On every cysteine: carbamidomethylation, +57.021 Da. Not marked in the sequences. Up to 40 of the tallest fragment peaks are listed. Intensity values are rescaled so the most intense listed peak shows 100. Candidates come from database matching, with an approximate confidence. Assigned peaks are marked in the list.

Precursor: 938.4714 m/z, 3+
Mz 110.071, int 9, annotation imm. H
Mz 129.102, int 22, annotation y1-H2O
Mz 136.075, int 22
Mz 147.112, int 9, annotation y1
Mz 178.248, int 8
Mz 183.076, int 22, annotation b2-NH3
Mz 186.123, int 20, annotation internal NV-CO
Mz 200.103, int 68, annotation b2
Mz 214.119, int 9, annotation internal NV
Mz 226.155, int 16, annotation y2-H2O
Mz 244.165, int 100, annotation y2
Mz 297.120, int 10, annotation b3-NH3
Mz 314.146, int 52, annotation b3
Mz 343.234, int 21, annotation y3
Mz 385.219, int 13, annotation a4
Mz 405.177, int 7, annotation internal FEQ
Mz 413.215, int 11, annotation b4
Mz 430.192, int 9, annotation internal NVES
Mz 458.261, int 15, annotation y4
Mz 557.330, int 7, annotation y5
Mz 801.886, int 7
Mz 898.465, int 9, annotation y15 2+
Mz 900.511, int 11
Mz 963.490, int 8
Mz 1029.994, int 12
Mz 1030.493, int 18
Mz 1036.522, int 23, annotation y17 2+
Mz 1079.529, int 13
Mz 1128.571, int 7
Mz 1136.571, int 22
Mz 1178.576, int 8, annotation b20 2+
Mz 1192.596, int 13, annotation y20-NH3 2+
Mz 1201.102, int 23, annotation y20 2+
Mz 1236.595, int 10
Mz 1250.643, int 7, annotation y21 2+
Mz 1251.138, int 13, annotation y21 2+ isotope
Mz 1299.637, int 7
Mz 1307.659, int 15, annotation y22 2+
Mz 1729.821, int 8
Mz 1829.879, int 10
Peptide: AQNVESIFEQFKNHENVELVDVPK
Confidence in the match: high
Modifications: none; Formula: C125H193N33O41; Precursor error: -3.8 ppm; Explained intensity: 77%; Bond coverage: 10 of 23; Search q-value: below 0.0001; Precursor neutral mass: 2812.392 Da; Residues the ladder does not order: A1-Q2, E5-I7, F8-E9, Q10-L19

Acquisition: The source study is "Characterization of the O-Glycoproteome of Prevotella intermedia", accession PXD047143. The origin of the sample is Prevotella intermedia ATCC 25611 = DSM 20706. The protease here was trypsin. Acquisition instrument: Orbitrap Fusion Lumos.